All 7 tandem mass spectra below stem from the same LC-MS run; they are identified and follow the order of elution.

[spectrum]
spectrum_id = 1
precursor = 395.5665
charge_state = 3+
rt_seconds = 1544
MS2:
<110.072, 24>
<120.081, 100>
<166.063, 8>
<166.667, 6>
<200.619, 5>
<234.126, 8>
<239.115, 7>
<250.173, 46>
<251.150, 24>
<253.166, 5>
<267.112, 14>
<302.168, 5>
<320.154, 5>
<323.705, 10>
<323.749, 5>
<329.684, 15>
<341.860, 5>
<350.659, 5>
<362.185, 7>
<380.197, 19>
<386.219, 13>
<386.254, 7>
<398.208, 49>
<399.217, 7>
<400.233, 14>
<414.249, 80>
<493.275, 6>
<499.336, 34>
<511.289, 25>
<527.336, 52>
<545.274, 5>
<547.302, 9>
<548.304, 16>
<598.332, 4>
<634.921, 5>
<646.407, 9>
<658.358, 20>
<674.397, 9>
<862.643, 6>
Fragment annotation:
110.072,immonium H
120.081,immonium F
239.115,internal-HE-CO
251.150,internal-IH
253.166,b2-NH3
267.112,internal-HE
329.684,y5²⁺
380.197,y3-H2O
386.219,y6²⁺
386.254,a4
398.208,y3
414.249,b4
493.275,y4-H2O
499.336,a5
511.289,y4
527.336,b5
646.407,a6
658.358,y5
674.397,b6
Match: LRSGLFIHEI
Estimated confidence: 90%

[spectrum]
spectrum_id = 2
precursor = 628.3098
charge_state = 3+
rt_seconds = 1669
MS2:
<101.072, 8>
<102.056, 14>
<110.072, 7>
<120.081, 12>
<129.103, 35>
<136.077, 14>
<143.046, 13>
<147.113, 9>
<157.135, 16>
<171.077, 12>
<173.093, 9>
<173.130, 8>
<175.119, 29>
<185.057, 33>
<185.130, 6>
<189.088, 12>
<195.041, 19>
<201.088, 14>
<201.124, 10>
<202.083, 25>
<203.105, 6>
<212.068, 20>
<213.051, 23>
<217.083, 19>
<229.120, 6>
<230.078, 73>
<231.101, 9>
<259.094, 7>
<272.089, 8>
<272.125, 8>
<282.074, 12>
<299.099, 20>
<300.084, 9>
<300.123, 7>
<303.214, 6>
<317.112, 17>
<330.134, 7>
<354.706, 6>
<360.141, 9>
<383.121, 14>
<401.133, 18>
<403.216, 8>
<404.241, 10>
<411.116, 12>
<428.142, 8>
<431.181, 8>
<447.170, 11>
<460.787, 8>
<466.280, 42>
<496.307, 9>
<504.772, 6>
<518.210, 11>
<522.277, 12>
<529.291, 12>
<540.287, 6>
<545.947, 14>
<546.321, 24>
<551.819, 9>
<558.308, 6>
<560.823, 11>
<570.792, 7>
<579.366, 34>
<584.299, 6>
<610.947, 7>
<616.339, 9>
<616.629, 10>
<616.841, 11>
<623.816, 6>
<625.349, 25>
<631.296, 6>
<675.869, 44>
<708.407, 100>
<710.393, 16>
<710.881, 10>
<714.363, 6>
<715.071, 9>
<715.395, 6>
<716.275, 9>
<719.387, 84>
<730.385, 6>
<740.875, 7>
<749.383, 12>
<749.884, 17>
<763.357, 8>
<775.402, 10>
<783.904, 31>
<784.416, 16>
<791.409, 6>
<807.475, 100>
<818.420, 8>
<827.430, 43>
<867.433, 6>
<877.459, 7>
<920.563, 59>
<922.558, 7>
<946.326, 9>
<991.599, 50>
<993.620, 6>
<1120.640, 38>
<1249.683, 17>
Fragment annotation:
102.056,immonium E
136.077,immonium Y
157.135,internal-AL-CO
171.077,internal-ST-H2O
173.093,internal-EA-CO
175.119,y1
185.130,internal-AL
189.088,internal-ST
201.088,internal-EA
201.124,internal-VE-CO
202.083,a2
212.068,b2-H2O
213.051,b2-NH3
217.083,internal-SE
229.120,internal-VE
230.078,b2
259.094,internal-EE
299.099,b3-H2O
300.084,b3-NH3
303.214,y2
317.112,b3
330.134,internal-EEA
354.706,y5²⁺
360.141,internal-TEE
404.241,y6²⁺
428.142,b4-H2O
431.181,internal-TEEA
460.787,y7²⁺
466.280,y3
496.307,y8²⁺
551.819,y9-H2O²⁺
560.823,y9²⁺
579.366,y4
616.339,y10-H2O²⁺
616.841,y10-NH3²⁺
625.349,y10²⁺
675.869,y11²⁺
708.407,y5
710.881,y12-NH3²⁺
719.387,y12²⁺
775.402,y13-NH3²⁺
783.904,y13²⁺
807.475,y6
818.420,y14-H2O²⁺
827.430,y14²⁺
920.563,y7
946.326,b9-NH3
991.599,y8
1120.640,y9
1249.683,y10
Match: DNSESTEEALVEIYKR
Estimated confidence: 99%

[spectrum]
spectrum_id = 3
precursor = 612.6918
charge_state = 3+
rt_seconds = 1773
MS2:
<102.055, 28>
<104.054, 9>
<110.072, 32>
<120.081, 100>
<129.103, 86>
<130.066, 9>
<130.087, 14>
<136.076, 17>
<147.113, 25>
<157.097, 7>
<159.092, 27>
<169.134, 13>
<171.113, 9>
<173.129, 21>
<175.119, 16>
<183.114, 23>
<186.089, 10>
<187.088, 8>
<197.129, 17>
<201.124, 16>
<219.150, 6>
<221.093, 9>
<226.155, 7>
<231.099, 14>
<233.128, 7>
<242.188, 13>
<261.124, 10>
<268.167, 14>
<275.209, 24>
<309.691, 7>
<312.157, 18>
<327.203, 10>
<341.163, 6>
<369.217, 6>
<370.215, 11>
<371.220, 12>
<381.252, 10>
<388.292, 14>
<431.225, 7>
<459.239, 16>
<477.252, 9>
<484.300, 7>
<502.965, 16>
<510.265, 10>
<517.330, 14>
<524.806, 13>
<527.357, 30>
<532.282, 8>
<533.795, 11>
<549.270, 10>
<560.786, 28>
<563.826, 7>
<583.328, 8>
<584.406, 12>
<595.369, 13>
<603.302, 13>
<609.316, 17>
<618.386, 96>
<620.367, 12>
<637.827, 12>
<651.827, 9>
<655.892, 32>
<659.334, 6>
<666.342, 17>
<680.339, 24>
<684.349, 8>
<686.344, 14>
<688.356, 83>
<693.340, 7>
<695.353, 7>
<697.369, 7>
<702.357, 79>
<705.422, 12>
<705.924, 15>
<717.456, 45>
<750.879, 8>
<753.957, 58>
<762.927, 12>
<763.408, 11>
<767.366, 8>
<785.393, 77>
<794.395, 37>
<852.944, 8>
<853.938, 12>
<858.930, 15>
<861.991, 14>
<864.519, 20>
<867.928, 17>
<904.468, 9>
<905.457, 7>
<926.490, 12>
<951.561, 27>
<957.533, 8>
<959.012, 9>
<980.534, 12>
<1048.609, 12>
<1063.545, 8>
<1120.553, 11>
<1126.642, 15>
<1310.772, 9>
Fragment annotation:
102.055,immonium E
129.103,y1-H2O
130.087,y1-NH3
147.113,y1
173.129,a2
183.114,b2-H2O
201.124,b2
242.188,y2-H2O
312.157,b3-H2O
527.357,y5
563.826,y11²⁺
620.367,y12²⁺
655.892,y13²⁺
705.422,y14²⁺
705.924,y14²⁺ iso1
753.957,y15²⁺
861.991,y17²⁺
1126.642,y11
1310.772,y13
Match: LSEPVALDDAGKIPGLIK
Estimated confidence: 99%
Another precursor seems to contribute: TPKLDELEHGPWPSFVTEIKK, charge 4, m/z 613.58; its peaks: y2 275.209, b3 327.203, y3 388.292, y5 618.386, y6 717.456, y7 864.519, b8 926.490, y9 1048.609, b9 1063.545

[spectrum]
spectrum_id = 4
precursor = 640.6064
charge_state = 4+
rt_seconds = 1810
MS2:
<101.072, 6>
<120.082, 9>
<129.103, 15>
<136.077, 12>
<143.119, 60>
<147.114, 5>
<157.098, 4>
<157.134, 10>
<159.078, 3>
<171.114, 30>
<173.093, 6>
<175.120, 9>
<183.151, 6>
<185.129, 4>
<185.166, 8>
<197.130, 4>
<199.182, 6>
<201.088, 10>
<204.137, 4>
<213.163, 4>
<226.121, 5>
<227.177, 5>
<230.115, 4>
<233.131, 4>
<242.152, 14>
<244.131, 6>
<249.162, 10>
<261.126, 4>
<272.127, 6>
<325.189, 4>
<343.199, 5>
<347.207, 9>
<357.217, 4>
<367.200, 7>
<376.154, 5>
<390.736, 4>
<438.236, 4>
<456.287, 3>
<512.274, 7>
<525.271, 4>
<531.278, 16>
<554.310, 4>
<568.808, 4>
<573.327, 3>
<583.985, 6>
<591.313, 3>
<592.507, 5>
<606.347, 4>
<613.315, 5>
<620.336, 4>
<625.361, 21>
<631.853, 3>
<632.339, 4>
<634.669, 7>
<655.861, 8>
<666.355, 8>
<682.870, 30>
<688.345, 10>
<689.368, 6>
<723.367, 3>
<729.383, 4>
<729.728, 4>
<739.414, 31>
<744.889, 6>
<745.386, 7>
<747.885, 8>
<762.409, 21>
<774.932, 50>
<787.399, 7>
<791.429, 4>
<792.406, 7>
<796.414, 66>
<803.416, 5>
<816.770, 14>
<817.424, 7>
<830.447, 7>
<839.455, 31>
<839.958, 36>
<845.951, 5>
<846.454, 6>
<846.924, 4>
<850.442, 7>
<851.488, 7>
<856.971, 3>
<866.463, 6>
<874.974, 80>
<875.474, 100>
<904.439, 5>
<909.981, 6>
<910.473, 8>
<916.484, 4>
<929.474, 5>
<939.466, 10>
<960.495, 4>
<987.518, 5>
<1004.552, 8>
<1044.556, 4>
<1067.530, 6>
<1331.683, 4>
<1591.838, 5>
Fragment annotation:
129.103,a2
136.077,immonium Y
147.114,y1
157.098,b2
204.137,y2
226.121,b3-H2O
230.115,internal-ATG
244.131,b3
325.189,b4-H2O
343.199,b4
357.217,internal-KLD
367.200,y3
376.154,internal-PYD
438.236,y4
456.287,b5
531.278,y14³⁺
573.327,y10²⁺
666.355,y12²⁺
747.885,y13²⁺
787.399,y14-H2O²⁺
796.414,y14²⁺
803.416,y7
845.951,y15²⁺
846.454,y15²⁺ iso1
851.488,b10-H2O
909.981,y17²⁺
916.484,y8
960.495,y18²⁺
987.518,y19-NH3²⁺
1331.683,y12
1591.838,y14
Match: VGSVILATGAVPYDATKLDHLAYGK
Estimated confidence: 99%

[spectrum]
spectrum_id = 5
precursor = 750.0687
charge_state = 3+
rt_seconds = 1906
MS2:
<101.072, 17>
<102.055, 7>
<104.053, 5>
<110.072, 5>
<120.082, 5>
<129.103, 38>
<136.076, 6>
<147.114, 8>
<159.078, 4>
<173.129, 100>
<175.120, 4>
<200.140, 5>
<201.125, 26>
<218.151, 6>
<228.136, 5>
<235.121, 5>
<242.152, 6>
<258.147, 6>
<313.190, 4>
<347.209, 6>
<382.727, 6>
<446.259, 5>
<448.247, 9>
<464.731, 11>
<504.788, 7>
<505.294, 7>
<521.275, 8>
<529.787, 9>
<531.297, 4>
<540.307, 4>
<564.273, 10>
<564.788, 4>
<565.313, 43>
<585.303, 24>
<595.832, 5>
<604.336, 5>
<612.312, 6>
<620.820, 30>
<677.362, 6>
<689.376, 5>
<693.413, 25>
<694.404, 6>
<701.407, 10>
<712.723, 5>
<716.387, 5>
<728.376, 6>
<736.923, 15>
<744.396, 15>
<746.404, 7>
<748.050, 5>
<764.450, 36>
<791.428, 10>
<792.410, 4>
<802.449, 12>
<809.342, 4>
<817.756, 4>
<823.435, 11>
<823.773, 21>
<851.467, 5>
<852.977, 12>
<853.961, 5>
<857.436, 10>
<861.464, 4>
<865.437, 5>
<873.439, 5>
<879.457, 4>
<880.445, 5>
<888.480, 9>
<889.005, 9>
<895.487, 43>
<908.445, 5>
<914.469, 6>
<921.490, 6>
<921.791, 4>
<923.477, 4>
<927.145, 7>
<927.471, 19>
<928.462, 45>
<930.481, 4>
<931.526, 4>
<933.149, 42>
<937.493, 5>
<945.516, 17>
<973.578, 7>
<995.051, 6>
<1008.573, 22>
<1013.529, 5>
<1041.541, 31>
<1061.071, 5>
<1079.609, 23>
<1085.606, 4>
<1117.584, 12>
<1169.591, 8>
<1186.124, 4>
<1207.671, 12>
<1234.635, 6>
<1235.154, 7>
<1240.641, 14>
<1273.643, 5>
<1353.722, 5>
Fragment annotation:
101.072,immonium Q
102.055,immonium E
104.053,immonium M
136.076,immonium Y
159.078,internal-GT
200.140,a2
228.136,b2
242.152,internal-IQ
313.190,internal-AIQ
347.209,y6²⁺
382.727,y7²⁺
448.247,y8²⁺
464.731,b9²⁺
504.788,y9²⁺
505.294,internal-KGYR
521.275,b10²⁺
540.307,y10²⁺
565.313,y5
585.303,b11²⁺
595.832,y11-NH3²⁺
604.336,y11²⁺
612.312,b12-NH3²⁺
620.820,b12²⁺
677.362,b13²⁺
693.413,y6
728.376,b7
744.396,precursor-NH3³⁺
764.450,y7
853.961,y16²⁺
895.487,y8
928.462,b9
1008.573,y9
1041.541,b10
1079.609,y10
1169.591,b11
1207.671,y11
1240.641,b12
1353.722,b13
Match: LNGTRADEAIQALMAKGYRIG
Estimated confidence: 99%

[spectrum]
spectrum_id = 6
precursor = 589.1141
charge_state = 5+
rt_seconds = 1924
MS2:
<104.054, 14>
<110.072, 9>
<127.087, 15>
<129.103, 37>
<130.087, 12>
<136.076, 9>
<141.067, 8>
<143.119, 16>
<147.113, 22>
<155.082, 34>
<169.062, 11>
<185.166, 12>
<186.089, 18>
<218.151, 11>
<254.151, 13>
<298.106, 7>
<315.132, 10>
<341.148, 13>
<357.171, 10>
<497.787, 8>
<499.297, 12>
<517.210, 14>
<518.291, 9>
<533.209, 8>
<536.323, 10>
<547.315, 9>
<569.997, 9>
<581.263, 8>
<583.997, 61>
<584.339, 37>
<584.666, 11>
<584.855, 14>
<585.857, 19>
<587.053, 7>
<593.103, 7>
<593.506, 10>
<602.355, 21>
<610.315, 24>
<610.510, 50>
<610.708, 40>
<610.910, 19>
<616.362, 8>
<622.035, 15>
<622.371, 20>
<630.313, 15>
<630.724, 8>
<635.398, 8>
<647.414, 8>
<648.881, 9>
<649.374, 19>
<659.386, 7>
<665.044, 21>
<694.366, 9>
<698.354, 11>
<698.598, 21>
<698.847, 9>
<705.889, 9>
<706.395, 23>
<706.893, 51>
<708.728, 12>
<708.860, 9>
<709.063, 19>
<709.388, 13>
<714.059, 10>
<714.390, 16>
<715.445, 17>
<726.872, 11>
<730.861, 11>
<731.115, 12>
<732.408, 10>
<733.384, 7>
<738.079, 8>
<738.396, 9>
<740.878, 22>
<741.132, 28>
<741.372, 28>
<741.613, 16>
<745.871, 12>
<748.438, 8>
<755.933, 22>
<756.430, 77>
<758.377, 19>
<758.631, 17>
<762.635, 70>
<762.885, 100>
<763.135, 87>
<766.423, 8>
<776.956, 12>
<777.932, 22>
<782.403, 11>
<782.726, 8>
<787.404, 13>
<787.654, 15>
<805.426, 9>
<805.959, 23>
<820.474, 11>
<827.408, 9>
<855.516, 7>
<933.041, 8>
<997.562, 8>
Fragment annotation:
104.054,immonium M
110.072,immonium H
129.103,y1-H2O
130.087,y1-NH3
147.113,y1
517.210,b4
584.339,y16³⁺
622.035,y17³⁺
622.371,y17³⁺ iso1
647.414,y6
665.044,y18³⁺
714.059,y19³⁺
714.390,y19³⁺ iso1
855.516,y8
Match: MQEQITAM[Oxidation]ELQNLREAIAAHTLSAKK
Estimated confidence: 85%
Next best: M[Oxidation]QEQITAMELQNLREAIAAHTLSAKK (5%)
Same sequence; the site is what is uncertain.

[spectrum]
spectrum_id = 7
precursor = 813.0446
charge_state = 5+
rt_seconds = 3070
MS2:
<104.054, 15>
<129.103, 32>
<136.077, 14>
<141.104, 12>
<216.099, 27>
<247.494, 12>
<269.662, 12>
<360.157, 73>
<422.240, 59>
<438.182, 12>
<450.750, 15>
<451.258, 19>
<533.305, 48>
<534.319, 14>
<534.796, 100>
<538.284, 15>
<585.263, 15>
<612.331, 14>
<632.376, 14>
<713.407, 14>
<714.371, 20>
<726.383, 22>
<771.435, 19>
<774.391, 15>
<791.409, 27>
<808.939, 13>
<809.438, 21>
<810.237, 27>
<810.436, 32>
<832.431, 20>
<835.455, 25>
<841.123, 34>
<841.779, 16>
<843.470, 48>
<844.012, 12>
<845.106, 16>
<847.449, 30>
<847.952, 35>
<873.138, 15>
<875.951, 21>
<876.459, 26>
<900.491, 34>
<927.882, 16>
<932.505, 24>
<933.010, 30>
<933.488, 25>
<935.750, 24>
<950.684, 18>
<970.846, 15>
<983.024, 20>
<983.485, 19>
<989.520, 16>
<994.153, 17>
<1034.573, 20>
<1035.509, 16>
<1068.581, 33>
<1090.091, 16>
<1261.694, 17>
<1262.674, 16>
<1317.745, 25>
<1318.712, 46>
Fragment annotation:
216.099,internal-NT
360.157,internal-PFD
422.240,y8²⁺
450.750,y9²⁺
533.305,y5
534.796,y11²⁺
612.331,b12²⁺
632.376,y6
714.371,y14²⁺
726.383,b14²⁺
809.438,precursor-H2O⁵⁺
841.123,b24³⁺
843.470,y8
847.449,b16²⁺
847.952,b16²⁺ iso1
875.951,b17²⁺
876.459,b17²⁺ iso1
900.491,y9
932.505,b18²⁺
933.010,b18²⁺ iso1
933.488,y18-H2O²⁺
983.024,b19²⁺
1068.581,y11
1318.712,b13-H2O
Match: SKGLSGKDAEHILDEIGITVNKNTIPFDPAGPNVTSGIR
Estimated confidence: 90%

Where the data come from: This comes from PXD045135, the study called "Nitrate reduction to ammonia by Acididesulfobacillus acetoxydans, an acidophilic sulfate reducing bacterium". The biological material was derived from Acididesulfobacillus acetoxydans. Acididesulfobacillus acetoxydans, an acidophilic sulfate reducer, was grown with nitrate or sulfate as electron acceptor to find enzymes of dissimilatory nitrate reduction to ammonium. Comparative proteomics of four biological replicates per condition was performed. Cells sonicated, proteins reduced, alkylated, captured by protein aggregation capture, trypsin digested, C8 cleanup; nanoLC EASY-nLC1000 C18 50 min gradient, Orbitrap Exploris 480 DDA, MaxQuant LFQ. Digested with trypsin. Tandem mass spectra were obtained on Orbitrap Exploris 480 by means of HCD fragmentation.